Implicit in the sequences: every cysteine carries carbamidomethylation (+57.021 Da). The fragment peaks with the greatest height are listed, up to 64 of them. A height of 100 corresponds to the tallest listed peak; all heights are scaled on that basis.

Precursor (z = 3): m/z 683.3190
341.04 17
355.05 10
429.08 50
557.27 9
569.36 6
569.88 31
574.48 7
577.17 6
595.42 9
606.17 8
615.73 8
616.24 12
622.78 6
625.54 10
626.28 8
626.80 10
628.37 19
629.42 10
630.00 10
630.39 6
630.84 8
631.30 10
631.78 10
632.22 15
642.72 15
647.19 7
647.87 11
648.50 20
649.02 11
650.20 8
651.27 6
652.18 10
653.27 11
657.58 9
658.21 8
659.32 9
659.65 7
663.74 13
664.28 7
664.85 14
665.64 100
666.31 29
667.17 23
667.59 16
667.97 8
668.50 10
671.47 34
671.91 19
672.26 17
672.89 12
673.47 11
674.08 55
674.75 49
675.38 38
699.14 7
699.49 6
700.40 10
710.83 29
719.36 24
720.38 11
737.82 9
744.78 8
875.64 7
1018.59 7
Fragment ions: b5 557.27 | y11++ 574.48 | b13++ 615.73 | y12-H2O++ 622.78 | b6 628.37 | b6 isotope 629.42 | y12++ 631.78 | b14++ 665.64 | y13++ 675.38 | b7 699.14 | y14++ 710.83 | y6 719.36 | y6 isotope 720.38 | y8 875.64
Likeliest peptide: IDQEAAASDGQSGVSDELQK [0.90]
Elemental formula: C82H134N24O37
Precursor error: +0.5 ppm
Backbone bonds with an ion: 8 of 19
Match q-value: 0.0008
Neutral mass: 2046.935 Da

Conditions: This one is from Arabidopsis thaliana. The sample: strain: Col-0; material: seedlings; time: 12 days growth; extract: Strep-Tactin affinity purification of TST-AGO1 complexes. The proteins were cleaved with trypsin. The fragmentation method was CID, and the measurements were made on Orbitrap Fusion. Fragment m/z values are accurate only to about 0.5.